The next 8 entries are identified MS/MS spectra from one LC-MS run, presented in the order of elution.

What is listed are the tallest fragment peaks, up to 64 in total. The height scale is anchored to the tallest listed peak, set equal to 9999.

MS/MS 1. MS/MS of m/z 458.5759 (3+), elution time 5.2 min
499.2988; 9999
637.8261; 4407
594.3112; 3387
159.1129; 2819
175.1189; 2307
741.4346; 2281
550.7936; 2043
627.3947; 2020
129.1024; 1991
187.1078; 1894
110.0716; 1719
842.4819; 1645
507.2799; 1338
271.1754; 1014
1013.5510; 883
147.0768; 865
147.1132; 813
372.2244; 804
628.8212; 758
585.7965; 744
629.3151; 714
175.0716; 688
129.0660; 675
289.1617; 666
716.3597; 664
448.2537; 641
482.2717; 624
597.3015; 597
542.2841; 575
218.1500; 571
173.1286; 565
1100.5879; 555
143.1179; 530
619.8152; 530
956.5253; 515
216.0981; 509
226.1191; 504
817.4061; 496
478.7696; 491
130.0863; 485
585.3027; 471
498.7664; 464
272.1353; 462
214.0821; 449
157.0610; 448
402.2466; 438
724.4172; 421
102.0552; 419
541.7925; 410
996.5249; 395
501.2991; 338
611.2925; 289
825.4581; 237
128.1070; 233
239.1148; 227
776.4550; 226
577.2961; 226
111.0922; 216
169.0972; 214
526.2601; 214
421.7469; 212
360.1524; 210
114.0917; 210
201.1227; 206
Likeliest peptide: VSSSGNTNKPINR
Estimated probability: 0.99
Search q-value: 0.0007
Measured neutral mass: 1372.706 Da
Peaks accounted for: 499.2988 -> y4, 637.8261 -> y12 2+, 594.3112 -> y11 2+, 159.1129 -> a2, 175.1189 -> y1, 741.4346 -> y6, 550.7936 -> y10 2+, 627.3947 -> y5, 187.1078 -> b2, 842.4819 -> y7, 507.2799 -> y9 2+, 1013.5510 -> y9, 147.0768 -> internal SS-CO, 628.8212 -> y12-H2O 2+, 585.7965 -> y11-NH3 2+, 629.3151 -> y12-NH3 2+, 175.0716 -> internal SS, 289.1617 -> y2, 482.2717 -> y4-NH3, 542.2841 -> y10-NH3 2+, 1100.5879 -> y10, 956.5253 -> y8, 216.0981 -> internal NT, 478.7696 -> y8 2+, 585.3027 -> y11-H2O 2+, 498.7664 -> y9-NH3 2+, 272.1353 -> y2-NH3, 157.0610 -> internal SS-H2O, 402.2466 -> y3, 724.4172 -> y6-NH3, 541.7925 -> y10-H2O 2+, 996.5249 -> y9-NH3, 825.4581 -> y7-NH3, 169.0972 -> b2-H2O, 421.7469 -> y7 2+, 360.1524 -> internal SGNT

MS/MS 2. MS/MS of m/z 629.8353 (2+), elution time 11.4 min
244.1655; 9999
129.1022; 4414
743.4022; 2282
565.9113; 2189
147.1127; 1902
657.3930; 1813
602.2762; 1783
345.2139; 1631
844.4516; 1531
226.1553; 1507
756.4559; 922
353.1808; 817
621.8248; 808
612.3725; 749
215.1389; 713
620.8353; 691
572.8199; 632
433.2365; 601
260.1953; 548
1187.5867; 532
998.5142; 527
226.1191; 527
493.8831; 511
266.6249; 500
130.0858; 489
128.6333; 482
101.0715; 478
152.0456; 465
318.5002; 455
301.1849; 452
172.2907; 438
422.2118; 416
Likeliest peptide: DGSDKVVNVTPK
Estimated probability: 0.90
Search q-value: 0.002
Measured neutral mass: 1257.656 Da
Peaks accounted for: 244.1655 -> y2, 129.1022 -> y1-H2O, 147.1127 -> y1, 657.3930 -> y6, 602.2762 -> b6, 345.2139 -> y3, 226.1553 -> y2-H2O, 756.4559 -> y7, 620.8353 -> precursor-H2O 2+, 130.0858 -> y1-NH3

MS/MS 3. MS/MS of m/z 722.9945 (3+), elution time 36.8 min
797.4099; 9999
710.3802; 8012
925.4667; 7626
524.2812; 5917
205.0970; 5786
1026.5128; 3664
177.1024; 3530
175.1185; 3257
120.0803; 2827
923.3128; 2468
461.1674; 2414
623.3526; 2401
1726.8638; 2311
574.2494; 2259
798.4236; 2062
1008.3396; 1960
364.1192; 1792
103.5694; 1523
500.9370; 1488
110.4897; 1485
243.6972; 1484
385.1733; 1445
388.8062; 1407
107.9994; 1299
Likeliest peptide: GFESM[Oxidation]PESM[Oxidation]ITQSSVSYVR
Estimated probability: 0.90
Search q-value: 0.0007
Measured neutral mass: 2165.962 Da
Peaks accounted for: 797.4099 -> y7, 710.3802 -> y6, 925.4667 -> y8, 524.2812 -> y4, 205.0970 -> b2, 1026.5128 -> y9, 177.1024 -> a2, 175.1185 -> y1, 120.0803 -> immonium F, 461.1674 -> internal ESM[Oxidation]P, 623.3526 -> y5, 574.2494 -> internal PESM[Oxidation]I

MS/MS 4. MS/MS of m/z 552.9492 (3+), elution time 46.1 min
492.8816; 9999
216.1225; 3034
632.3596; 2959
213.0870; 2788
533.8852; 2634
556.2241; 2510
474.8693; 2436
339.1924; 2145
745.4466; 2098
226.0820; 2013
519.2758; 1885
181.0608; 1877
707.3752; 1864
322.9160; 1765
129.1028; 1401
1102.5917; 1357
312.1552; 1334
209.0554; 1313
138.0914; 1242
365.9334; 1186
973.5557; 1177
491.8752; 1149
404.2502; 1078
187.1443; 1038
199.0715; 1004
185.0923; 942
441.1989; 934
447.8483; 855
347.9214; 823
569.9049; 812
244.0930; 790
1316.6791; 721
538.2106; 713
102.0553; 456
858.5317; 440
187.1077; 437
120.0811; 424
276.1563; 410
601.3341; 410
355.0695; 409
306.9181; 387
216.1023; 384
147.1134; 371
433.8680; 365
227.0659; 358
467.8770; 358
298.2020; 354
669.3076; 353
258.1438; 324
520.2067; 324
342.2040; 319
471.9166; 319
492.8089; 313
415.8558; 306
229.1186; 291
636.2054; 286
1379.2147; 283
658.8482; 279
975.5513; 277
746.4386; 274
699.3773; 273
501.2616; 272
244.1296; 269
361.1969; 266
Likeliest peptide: ENPDVEDILLDKEK
Estimated probability: 0.99
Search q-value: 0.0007
Measured neutral mass: 1655.826 Da
Peaks accounted for: 632.3596 -> y5, 556.2241 -> internal PDVED, 745.4466 -> y6, 226.0820 -> b2-H2O, 519.2758 -> y4, 707.3752 -> y12 2+, 129.1028 -> y1-H2O, 1102.5917 -> y9, 312.1552 -> internal PDV, 973.5557 -> y8, 404.2502 -> y3, 441.1989 -> internal PDVE, 244.0930 -> b2, 1316.6791 -> y11, 538.2106 -> b5-NH3, 102.0553 -> a1, 858.5317 -> y7, 276.1563 -> y2, 601.3341 -> y10 2+, 147.1134 -> y1, 227.0659 -> b2-NH3, 669.3076 -> internal PDVEDI, 258.1438 -> y2-H2O, 342.2040 -> internal DIL, 471.9166 -> y12 3+, 658.8482 -> y11 2+, 501.2616 -> y4-H2O

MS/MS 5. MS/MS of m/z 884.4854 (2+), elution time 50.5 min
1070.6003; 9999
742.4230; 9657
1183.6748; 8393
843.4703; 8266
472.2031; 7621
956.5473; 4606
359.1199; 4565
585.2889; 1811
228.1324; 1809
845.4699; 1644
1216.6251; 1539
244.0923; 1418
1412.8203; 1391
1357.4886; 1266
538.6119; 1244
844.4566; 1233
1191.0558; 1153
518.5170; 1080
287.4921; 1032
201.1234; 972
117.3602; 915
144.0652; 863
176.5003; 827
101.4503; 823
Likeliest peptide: INEDIINLTPNSGIVR
Estimated probability: 0.90
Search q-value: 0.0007
Measured neutral mass: 1766.956 Da
Peaks accounted for: 1070.6003 -> y10, 742.4230 -> y7, 1183.6748 -> y11, 843.4703 -> y8, 472.2031 -> b4, 956.5473 -> y9, 359.1199 -> internal NED, 585.2889 -> b5, 228.1324 -> b2, 244.0923 -> internal NE

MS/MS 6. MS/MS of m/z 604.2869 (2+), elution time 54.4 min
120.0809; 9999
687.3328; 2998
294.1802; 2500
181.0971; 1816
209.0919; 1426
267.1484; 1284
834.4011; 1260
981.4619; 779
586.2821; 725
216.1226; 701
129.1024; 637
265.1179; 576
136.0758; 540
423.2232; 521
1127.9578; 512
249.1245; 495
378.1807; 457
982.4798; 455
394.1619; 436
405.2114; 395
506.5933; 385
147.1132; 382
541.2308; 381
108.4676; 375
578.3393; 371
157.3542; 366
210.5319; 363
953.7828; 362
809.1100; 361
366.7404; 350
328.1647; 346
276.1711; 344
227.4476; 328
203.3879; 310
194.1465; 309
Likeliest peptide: EPFFTYEFK
Estimated probability: 0.99
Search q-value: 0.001
Measured neutral mass: 1206.559 Da
Peaks accounted for: 120.0809 -> immonium F, 687.3328 -> y5, 294.1802 -> y2, 209.0919 -> b2-H2O, 834.4011 -> y6, 981.4619 -> y7, 586.2821 -> y4, 129.1024 -> y1-H2O, 265.1179 -> internal TY, 136.0758 -> immonium Y, 423.2232 -> y3, 249.1245 -> internal FT, 394.1619 -> internal TYE, 405.2114 -> y3-H2O, 147.1132 -> y1, 541.2308 -> internal FTYE, 276.1711 -> y2-H2O

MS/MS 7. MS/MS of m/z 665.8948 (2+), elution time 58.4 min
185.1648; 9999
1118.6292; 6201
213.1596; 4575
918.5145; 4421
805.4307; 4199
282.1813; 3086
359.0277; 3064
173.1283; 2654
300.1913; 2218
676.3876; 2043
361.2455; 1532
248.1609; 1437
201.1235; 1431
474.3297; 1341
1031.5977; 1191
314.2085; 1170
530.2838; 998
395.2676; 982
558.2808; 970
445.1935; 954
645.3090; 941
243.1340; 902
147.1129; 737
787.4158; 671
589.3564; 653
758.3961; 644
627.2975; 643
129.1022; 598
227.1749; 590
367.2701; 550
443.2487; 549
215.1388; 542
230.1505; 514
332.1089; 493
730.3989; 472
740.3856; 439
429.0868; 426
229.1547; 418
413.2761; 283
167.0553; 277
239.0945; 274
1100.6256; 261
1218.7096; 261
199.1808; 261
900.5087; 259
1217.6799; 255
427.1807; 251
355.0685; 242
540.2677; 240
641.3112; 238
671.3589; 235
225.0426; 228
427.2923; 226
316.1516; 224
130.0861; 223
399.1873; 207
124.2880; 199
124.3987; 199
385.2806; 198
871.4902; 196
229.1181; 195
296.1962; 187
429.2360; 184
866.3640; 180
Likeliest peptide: LVSLLESDILTK
Estimated probability: 0.99
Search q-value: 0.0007
Measured neutral mass: 1329.775 Da
Peaks accounted for: 185.1648 -> a2, 1118.6292 -> y10, 213.1596 -> b2, 918.5145 -> y8, 805.4307 -> y7, 282.1813 -> b3-H2O, 173.1283 -> internal SL-CO, 300.1913 -> b3, 676.3876 -> y6, 361.2455 -> y3, 248.1609 -> y2, 201.1235 -> internal SL, 474.3297 -> y4, 1031.5977 -> y9, 314.2085 -> internal SLL, 395.2676 -> b4-H2O, 445.1935 -> internal LESD, 243.1340 -> internal LE, 147.1129 -> y1, 787.4158 -> y7-H2O, 589.3564 -> y5, 129.1022 -> y1-H2O, 227.1749 -> internal LL, 443.2487 -> internal SLLE, 215.1388 -> internal LT, 230.1505 -> y2-H2O, 332.1089 -> internal ESD, 413.2761 -> b4, 1100.6256 -> y10-H2O, 199.1808 -> internal LL-CO, 900.5087 -> y8-H2O, 316.1516 -> internal SDI, 130.0861 -> y1-NH3, 385.2806 -> a4, 229.1181 -> internal DI, 296.1962 -> internal SLL-H2O, 429.2360 -> internal SDIL

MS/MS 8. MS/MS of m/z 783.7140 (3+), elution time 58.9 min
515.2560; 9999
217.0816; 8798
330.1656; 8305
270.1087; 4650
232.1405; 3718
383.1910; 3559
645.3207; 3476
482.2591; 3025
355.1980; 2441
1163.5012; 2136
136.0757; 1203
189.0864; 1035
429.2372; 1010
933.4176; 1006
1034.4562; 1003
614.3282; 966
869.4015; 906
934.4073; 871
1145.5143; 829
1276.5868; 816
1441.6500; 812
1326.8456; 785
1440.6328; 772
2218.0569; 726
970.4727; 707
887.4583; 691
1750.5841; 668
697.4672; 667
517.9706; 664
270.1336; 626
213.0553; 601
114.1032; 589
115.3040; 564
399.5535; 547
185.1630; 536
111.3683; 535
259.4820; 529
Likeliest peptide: SELVPGDIVYIETGDM[Oxidation]VPADGR
Estimated probability: 0.90
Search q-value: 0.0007
Measured neutral mass: 2348.120 Da
Peaks accounted for: 515.2560 -> y5, 217.0816 -> b2, 330.1656 -> b3, 270.1087 -> internal PGD, 232.1405 -> y2, 383.1910 -> internal PGDI, 645.3207 -> internal PGDIVY, 482.2591 -> internal PGDIV, 1163.5012 -> y11, 136.0757 -> immonium Y, 189.0864 -> a2, 429.2372 -> b4, 933.4176 -> y9, 1034.4562 -> y10, 614.3282 -> y6, 1276.5868 -> y12

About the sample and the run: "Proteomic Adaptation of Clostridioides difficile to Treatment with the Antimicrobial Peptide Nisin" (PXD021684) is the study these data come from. Species sampled: Clostridioides difficile 630. Sample conditions: strain: 630Δerm; genotype: wild type; material: cells; medium: brain heart infusion; treatment: none (control, before nisin); time: 0 min; extract: membrane fraction; method: Q Exactive, top10 DDA. Digestion enzyme: trypsin. The spectra were recorded with HCD fragmentation.